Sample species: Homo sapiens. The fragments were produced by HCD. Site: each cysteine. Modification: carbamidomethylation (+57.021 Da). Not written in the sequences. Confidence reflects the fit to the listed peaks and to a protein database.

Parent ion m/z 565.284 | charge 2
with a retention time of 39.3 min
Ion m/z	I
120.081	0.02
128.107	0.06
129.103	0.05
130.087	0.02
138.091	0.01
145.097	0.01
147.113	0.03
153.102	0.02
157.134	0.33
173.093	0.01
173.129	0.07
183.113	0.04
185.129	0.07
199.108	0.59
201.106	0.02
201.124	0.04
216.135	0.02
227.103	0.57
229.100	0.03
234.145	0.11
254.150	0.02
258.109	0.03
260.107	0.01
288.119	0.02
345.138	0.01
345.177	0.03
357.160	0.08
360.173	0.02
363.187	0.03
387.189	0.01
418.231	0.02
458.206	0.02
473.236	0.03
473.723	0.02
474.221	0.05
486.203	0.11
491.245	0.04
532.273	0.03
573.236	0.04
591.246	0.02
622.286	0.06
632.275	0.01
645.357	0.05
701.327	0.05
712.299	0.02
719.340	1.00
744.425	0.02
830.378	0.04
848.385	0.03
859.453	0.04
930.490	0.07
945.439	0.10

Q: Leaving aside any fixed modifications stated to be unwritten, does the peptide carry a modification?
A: Negative.

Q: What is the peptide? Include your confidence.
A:
* ALPEPMQESK, confident

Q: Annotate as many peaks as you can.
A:
- 147.113: y1
- 234.145: y2
- 363.187: y3
- 491.245: y4
- 622.286: y5
- 719.340: y6
- 360.173: y6++
- 848.385: y7
- 945.439: y8
- 185.129: b2
- 129.103: y1-H2O
- 130.087: y1-NH3
- 216.135: y2-H2O
- 345.177: y3-H2O
- 473.236: y4-H2O
- 474.221: y4-NH3
- 701.327: y6-H2O
- 830.378: y7-H2O
- 157.134: a2
- 199.108: PE-CO internal
- 201.106: PM-CO internal
- 227.103: PE internal
- 229.100: PM internal
- 258.109: QE internal
- 260.107: MQ internal
- 345.138: QES internal
- 357.160: PMQ internal
- 486.203: EPMQ internal
- 573.236: PMQES internal
- 712.299: PEPMQE internal